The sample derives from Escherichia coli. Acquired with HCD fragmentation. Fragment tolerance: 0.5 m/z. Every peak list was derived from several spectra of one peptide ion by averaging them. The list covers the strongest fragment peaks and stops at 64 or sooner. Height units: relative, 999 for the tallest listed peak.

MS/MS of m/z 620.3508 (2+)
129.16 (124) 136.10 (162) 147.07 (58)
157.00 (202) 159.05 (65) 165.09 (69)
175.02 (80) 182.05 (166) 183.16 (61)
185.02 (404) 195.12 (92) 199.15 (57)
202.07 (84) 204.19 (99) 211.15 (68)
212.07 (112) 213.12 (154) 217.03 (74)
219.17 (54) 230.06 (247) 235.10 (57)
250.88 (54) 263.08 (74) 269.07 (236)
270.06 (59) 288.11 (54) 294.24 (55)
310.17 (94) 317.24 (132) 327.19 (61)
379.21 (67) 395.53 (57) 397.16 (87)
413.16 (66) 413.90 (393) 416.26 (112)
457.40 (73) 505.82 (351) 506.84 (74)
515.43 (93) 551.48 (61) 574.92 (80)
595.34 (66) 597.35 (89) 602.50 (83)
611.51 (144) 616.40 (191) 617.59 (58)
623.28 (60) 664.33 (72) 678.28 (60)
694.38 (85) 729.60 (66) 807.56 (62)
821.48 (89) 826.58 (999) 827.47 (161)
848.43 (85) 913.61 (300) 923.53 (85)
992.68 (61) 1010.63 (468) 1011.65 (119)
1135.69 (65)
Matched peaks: y1 = 147.07 | y2 = 204.19 | y3 = 317.24 | y4 = 416.26 | y5 = 515.43 | y6 = 616.40 | y7 = 729.60 | y8 = 826.58 | y8^2 = 413.90 | y9 = 913.61 | y9^2 = 457.40 | y10 = 1010.63 | y10^2 = 505.82 | b2 = 230.06 | b3 = 327.19 | b9 = 923.53 | y1-H2O = 129.16 | y10-H2O = 992.68 | b2-H2O = 212.07 | b2-NH3 = 213.12 | b3-NH3 = 310.17 | b4-NH3 = 397.16 | a2 = 202.07 | precursor-H2O^2 = 611.51 | y6 13C = 617.59 | y8 13C = 827.47 | y10 13C = 1011.65
Candidate: DNPSPLTVVLGK (99%)
Calculated monoisotopic mass: 1238.6871 Da
Matched intensity: 59%
Protein: DNA translocase FtsK (ftsK, P46889)
Protein positions: 959-970